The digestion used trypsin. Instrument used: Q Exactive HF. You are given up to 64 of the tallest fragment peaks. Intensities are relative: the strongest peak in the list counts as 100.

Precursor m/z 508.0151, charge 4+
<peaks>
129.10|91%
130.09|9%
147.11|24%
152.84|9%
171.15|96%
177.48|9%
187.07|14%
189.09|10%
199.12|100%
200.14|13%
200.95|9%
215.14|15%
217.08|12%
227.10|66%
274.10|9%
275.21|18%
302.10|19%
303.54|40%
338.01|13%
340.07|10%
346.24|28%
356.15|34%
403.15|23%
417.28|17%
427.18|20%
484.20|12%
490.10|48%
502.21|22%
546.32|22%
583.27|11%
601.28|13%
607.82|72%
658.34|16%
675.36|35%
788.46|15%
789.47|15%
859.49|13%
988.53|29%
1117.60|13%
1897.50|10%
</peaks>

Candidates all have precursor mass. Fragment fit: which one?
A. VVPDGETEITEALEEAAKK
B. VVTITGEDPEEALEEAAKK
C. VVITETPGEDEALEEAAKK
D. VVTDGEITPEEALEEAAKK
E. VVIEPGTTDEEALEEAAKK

Choice D (VVTDGEITPEEALEEAAKK). Matching the b and y ions to the spectrum gives 9 for A, 10 for B, 9 for C, 12 for D and 9 for E.

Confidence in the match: confident, 99%
Labelled peaks: y1-18 129.10; y1-17 130.09; y1 147.11; a2 171.15; int(TDG) 274.10; y2 275.21; int(DGE) 302.10; y3 346.24; int(PEE) 356.15; int(TDGE) 403.15; y4 417.28; int(PEEA) 427.18; y5 546.32; b6-18 583.27; b6 601.28; y11^2+ 607.82; y12^2+ 658.34; y6 675.36; y7 788.46; y8 859.49; y9 988.53